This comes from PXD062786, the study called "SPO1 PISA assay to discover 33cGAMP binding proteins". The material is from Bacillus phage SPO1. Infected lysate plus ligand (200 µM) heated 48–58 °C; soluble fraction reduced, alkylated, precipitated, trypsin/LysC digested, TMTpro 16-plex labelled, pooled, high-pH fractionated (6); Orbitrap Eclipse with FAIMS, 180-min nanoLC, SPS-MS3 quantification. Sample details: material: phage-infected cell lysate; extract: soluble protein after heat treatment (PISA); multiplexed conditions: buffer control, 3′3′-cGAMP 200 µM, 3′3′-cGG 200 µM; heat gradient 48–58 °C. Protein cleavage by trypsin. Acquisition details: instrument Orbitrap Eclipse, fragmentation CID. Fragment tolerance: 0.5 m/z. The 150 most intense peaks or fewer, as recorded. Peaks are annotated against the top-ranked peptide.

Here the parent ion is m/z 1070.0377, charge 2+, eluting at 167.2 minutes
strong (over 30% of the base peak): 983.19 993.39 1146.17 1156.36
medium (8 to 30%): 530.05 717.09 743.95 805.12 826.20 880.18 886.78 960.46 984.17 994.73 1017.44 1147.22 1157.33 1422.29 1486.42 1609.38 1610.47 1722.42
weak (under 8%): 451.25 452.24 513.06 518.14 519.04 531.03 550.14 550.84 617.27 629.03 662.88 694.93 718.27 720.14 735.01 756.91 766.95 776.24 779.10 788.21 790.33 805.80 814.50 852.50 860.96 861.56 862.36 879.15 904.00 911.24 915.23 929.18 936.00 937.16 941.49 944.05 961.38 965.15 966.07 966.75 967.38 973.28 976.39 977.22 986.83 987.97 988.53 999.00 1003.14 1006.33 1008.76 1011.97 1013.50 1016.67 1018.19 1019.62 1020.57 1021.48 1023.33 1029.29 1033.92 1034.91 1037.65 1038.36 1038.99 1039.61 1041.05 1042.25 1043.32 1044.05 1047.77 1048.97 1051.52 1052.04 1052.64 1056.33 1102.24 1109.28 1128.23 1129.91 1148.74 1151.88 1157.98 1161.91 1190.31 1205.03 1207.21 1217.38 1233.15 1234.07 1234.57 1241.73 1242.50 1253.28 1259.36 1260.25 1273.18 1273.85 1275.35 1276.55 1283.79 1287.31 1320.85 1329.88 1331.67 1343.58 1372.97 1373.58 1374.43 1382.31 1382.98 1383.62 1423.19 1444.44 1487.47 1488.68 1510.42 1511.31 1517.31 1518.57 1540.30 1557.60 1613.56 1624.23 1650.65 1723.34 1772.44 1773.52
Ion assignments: 530.05 y4, 531.03 y4 13C, 717.09 b4, 718.27 b4 13C, 880.18 b5, 983.19 y8, 984.17 y8 13C, 993.39 b6, 1146.17 y9, 1147.22 y9 13C, 1156.36 b7, 1157.33 b7 13C, 1259.36 y10, 1260.25 y10 13C, 1422.29 y11, 1423.19 y11 13C, 1510.42 b10, 1511.31 b10 13C, 1609.38 b11, 1610.47 b11 13C
Leading candidate: (+304.21)-QGNIYIYPEQVYFNS [near certain, 99%]
Mods: a TMTpro tag on the N-terminus
Chemical formula: C94[13C]7H144N20[15N]2O29
Calculated monoisotopic mass: 2138.0645 Da
Share of listed intensity explained: 49%
Bond coverage: 6 of 14
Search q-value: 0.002
Termini: one end was not made by the enzyme
Stretches of unproven order: Q1-I4, P8-Q10, Y12-S15